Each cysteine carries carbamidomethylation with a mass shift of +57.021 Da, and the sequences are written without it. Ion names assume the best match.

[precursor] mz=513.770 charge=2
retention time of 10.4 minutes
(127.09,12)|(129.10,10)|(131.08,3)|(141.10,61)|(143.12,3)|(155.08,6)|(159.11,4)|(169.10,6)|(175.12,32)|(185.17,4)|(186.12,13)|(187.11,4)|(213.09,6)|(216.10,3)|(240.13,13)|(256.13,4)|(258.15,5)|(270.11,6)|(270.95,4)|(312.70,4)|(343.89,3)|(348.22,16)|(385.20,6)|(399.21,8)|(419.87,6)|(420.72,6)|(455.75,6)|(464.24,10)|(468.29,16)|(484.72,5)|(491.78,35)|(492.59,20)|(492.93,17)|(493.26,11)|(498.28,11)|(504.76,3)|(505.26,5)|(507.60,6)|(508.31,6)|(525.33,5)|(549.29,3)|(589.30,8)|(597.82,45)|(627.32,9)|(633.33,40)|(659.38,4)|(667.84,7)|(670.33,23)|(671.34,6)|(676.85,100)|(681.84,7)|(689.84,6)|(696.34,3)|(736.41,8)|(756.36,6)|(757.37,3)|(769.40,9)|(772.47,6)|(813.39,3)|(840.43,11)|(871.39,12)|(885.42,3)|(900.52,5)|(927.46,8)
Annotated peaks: y1 = 175.12; y4 = 498.28; y6 = 670.33; y7 = 769.40; y7^2 = 385.20; y8 = 840.43; y8^2 = 420.72; y9 = 927.46; y9^2 = 464.24; b2 = 187.11; b3 = 258.15; b2-H2O = 169.10; b3-H2O = 240.13; a2 = 159.11
Candidate: VSAVGDHVSR
Estimated probability: 0.99
Formula: C42H71N15O15 | Calculated monoisotopic mass: 1025.5254 Da | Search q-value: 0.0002 | Neutral mass: 1025.525 Da

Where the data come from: The protease here was trypsin. MS/MS on LTQ Orbitrap Elite, fragmentation by HCD.